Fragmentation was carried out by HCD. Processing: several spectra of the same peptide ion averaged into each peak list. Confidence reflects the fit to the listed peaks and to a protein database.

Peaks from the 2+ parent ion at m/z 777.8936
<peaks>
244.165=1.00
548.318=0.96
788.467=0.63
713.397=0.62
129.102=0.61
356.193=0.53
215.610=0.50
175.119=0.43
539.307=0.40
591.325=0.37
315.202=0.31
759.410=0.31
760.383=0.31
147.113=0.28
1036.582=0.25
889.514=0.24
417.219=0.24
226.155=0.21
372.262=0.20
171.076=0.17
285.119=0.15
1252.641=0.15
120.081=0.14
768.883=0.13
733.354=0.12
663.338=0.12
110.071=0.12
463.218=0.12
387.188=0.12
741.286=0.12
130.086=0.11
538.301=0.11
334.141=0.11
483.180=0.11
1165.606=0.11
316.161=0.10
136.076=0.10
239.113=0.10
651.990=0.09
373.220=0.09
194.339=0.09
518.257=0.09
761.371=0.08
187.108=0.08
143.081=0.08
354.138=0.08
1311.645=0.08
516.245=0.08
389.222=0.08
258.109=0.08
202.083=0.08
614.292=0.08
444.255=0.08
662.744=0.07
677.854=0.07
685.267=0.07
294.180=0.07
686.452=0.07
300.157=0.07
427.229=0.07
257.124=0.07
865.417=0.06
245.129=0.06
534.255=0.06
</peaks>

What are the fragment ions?
244.165 y_2; 788.467 y_7; 129.102 y_1-H2O; 147.113 y_1; 1036.582 y_9; 889.514 y_8; 417.219 internal PGYV; 226.155 y_2-H2O; 372.262 y_3; 285.119 b_4-H2O; 1252.641 y_11; 120.081 imm F; 768.883 precursor-H2O 2+; 130.086 y_1-NH3; 136.076 imm Y; 202.083 b_3

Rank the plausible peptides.
GGSTSEFTPGYVKPK (prob. 99%)

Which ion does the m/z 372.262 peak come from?
m/z 372.262 is identified as y_3, representing the last 3 residues (KPK), charge 1+.

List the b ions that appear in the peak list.
b3.